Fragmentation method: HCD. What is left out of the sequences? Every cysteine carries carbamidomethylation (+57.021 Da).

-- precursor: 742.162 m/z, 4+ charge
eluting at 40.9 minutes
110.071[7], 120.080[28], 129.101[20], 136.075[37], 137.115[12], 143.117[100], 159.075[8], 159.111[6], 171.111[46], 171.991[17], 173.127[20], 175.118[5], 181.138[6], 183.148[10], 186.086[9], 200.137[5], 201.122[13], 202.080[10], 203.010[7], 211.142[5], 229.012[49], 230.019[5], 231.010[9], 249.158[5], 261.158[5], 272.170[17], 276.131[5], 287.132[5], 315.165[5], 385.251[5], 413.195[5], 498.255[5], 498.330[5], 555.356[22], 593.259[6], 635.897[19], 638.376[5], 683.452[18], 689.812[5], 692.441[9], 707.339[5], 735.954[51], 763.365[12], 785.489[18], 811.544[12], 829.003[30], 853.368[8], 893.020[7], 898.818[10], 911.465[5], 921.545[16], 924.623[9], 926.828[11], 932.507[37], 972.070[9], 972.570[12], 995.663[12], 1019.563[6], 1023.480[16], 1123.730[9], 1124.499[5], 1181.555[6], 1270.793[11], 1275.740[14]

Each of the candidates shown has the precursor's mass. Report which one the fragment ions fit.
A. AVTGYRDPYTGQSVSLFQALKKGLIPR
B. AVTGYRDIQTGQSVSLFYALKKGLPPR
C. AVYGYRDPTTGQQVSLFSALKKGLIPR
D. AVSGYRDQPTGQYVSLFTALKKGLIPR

Answer: A

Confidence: 0.99
Ions assigned: [(120.08, "F immonium"), (136.08, "Y immonium"), (143.12, "a_2"), (159.08, "int TG"), (171.11, "b_2"), (173.13, "int VT-CO"), (175.12, "y_1"), (183.15, "int IP-CO"), (186.09, "int GQ"), (201.12, "int VT"), (211.14, "int IP"), (261.16, "int LF"), (272.17, "y_2"), (276.13, "int FQ"), (287.13, "int TGQ"), (315.17, "int QSV"), (385.25, "y_3"), (498.33, "y_4"), (555.36, "y_5"), (635.90, "y_11++"), (683.45, "y_6"), (689.81, "b_13-H2O++"), (692.44, "y_12++"), (735.95, "y_13++"), (763.37, "b_7"), (785.49, "y_14++"), (811.54, "y_7"), (829.00, "y_15++"), (898.82, "b_25+++"), (921.55, "y_17++"), (924.62, "y_8"), (932.51, "y_25+++"), (972.07, "y_18++"), (972.57, "y_18++ isotope"), (995.66, "y_9"), (1023.48, "b_9"), (1123.73, "y_10"), (1181.56, "b_11"), (1270.79, "y_11")]